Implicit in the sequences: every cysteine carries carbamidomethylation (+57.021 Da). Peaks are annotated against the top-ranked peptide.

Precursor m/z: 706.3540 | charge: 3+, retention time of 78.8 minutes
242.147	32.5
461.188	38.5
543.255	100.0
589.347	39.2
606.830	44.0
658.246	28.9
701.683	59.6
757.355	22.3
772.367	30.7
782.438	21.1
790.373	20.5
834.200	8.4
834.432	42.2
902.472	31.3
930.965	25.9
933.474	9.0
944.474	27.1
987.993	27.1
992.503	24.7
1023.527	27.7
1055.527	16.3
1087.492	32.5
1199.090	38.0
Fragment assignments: 543.26 b11^2, 834.43 y7, 589.35 y5, 658.25 b7, 1023.53 y19^2, 987.99 y18^2
Match: AADGNNDKLEGVVNMLIGMR
Reliability: 0.90
Not ruled out: n/a
Formula: C87H149N27O30S2
Calculated mass: 2116.0405 Da
Precursor mass error: -0.2 ppm
Matched intensity: 35%
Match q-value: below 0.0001
Source protein: Cysteine--tRNA ligase (cysS, A5FHM5)
Residues: 436-455
Observed mass: 2116.040 Da

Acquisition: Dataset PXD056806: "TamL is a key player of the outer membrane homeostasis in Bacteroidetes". The sample was prepared from Flavobacterium johnsoniae. Peptides were produced with trypsin as the protease. Tandem mass spectra were obtained on timsTOF Pro.